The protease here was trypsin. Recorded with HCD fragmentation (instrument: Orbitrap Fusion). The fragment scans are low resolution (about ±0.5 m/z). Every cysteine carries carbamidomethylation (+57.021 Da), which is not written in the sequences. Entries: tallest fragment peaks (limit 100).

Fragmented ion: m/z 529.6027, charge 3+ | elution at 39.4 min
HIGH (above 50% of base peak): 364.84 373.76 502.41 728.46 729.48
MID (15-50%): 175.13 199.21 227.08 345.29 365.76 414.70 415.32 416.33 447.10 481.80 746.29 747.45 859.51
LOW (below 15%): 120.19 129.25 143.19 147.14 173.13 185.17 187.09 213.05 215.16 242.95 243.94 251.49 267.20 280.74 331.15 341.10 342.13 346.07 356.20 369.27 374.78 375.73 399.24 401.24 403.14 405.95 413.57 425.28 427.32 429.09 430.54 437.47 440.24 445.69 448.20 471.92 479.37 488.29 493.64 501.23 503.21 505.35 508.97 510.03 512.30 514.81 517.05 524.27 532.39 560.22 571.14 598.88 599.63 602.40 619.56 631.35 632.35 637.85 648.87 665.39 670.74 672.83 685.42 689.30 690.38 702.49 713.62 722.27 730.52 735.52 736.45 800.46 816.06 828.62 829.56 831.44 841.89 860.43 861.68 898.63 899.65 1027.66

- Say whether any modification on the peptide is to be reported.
  The answer is no.

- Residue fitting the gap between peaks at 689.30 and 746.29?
  A residue mass of 57.02, that of glycine (G), matches the observed gap of 56.99.

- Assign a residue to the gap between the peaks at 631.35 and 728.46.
  The match is proline (P): gap 97.11, residue mass 97.05.

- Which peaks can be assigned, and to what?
  175.13  y_1
403.14  y_3
502.41  y_4
631.35  y_5
728.46  y_6
898.63  y_8
1027.66  y_9
447.10  b_4
560.22  b_5
280.74  b_5^2
689.30  b_6
345.29  b_6^2
746.29  b_7
373.76  b_7^2
859.51  b_8
430.54  b_8^2
364.84  y_6^2 or b_7-H2O^2
448.20  b_4 M+1
503.21  y_4 M+1
690.38  b_6 M+1
747.45  b_7 M+1
860.43  b_8 M+1
899.65  y_8 M+1

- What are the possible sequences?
  1. HGDHIEGIPEVVER [0.99]

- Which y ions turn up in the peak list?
  y1, y3, y4, y5, y6, y8 and y9.